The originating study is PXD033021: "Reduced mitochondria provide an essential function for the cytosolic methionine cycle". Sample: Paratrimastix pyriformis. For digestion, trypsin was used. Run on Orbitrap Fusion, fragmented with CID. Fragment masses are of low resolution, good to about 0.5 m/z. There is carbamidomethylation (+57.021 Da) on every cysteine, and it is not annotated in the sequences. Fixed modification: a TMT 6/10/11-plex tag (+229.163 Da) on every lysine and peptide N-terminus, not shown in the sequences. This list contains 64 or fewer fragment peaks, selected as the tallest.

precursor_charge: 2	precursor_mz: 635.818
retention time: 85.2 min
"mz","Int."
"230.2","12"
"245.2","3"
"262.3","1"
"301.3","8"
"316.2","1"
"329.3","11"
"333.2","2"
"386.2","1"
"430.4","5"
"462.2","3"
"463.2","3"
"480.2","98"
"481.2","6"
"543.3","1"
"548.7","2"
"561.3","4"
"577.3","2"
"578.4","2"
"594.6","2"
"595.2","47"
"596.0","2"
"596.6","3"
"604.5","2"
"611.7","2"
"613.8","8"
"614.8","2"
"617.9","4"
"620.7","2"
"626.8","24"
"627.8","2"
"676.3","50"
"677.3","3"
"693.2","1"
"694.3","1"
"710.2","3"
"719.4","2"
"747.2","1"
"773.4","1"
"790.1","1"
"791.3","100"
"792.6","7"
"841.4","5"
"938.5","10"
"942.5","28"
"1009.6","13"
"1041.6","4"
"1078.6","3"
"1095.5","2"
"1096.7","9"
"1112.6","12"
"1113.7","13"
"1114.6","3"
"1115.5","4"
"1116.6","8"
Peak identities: 480.2 -> y4, 595.2 -> y5 +D, 710.2 -> y6 +D, 841.4 -> y7 +M, 942.5 -> y8 +T, 329.3 -> b1 +V, 430.4 -> b2 +T, 561.3 -> b3 +M, 676.3 -> b4 +D, 791.3 -> b5 +D, 938.5 -> b6 +F, 1009.6 -> b7 +A, 1096.7 -> b8 +S, 245.2 -> y2-NH3, 462.2 -> y4-H2O, 578.4 -> y5-NH3, 1078.6 -> b8-H2O, 301.3 -> a1, 626.8 -> p-H2O²⁺, 481.2 -> y4+i, 677.3 -> b4+i
Top candidate: VTMDDFASR
Certainty: 99%
Modifications: only the fixed ones | Molecular formula: C51[13C]4H88N13[15N]O18S | Theoretical neutral mass: 1269.6226 Da | Bonds covered: 8 of 8 | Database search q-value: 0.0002 | Protein: Phytoene desaturase (PAPYR_2440, A0ABQ8UQD9) | Position in protein: 189-197 | Taxon: Paratrimastix pyriformis | Measured neutral mass: 1269.621 Da